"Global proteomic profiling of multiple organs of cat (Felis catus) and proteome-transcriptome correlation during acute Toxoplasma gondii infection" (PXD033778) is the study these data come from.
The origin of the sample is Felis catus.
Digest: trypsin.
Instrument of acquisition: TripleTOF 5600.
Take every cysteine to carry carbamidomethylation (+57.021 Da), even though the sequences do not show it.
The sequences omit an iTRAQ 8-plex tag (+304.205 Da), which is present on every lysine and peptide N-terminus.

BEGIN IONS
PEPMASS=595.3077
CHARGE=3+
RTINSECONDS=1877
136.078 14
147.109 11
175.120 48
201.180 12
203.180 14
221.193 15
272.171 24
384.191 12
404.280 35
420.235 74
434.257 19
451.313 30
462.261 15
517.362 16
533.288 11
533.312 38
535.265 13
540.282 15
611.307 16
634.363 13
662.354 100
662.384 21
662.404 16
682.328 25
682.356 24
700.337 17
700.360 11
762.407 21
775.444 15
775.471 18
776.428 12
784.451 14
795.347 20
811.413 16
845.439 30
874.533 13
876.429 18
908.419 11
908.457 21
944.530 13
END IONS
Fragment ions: 175.120 [y1]; 540.282 [y4]; 611.307 [y5]; 682.356 [y6]; 908.457 [y8]; 404.280 [b1]; 517.362 [b2]; 136.078 [immonium Y]
Rank 1: VLEDDPEAAYTTR (high, 99%)
Calculated mass: 1782.8943 Da
Mass error: +3.9 ppm
Intensity explained: 22%
Cleavages seen: 7 of 12
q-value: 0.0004
Precursor neutral mass: 1782.901 Da
Order not fixed by the main ion series: E3-D5, P6-E7, Y10-T12